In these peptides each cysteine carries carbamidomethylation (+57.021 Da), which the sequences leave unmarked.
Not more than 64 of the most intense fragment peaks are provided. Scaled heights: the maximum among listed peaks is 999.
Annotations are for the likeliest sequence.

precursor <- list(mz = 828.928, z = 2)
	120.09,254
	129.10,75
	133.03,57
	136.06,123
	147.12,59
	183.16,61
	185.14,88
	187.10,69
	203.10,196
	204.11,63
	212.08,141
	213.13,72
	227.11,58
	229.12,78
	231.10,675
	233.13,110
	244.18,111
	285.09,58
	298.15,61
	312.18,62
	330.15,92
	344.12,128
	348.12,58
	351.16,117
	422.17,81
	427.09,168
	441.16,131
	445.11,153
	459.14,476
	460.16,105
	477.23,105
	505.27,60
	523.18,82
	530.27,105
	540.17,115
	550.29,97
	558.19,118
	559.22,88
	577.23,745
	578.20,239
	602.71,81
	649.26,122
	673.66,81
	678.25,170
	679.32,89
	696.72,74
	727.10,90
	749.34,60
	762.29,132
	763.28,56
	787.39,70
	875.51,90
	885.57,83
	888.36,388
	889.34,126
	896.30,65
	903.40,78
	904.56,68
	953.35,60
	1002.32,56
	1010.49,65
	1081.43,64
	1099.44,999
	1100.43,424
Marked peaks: y1 147.12 | y2 204.11 | y3 351.16 | y5 577.23 | y6 678.25 | y8 888.36 | y9 1002.32 | y10 1099.44 | y10 2+ 550.29 | b2 231.10 | b3 344.12 | b4 459.14 | b5 558.19 | y1-H2O 129.10 | y2-NH3 187.10 | y10-H2O 1081.43 | b4-H2O 441.16 | b5-H2O 540.17 | a2 203.10 | a5 530.27 | imm F 120.09 | b4 13C 460.16 | y5 13C 578.20 | y6 13C 679.32 | y8 13C 889.34 | y10 13C 1100.43
Candidate: TEIDVPNPLTPEFGK
Match confidence: near certain
Close rivals: none
Mods: none
Intensity explained: 65%
Cleavages seen: 11 of 14
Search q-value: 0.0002
Taxon: Drosophila melanogaster
Precursor neutral mass: 1655.841 Da

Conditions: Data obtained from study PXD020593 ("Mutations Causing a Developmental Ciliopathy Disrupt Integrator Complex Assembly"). The study's record names Drosophila melanogaster and Homo sapiens. Peptides were produced with trypsin as the protease. Which instrument? Orbitrap Fusion. Fragments were measured at unit resolution, so match them within 0.5 m/z.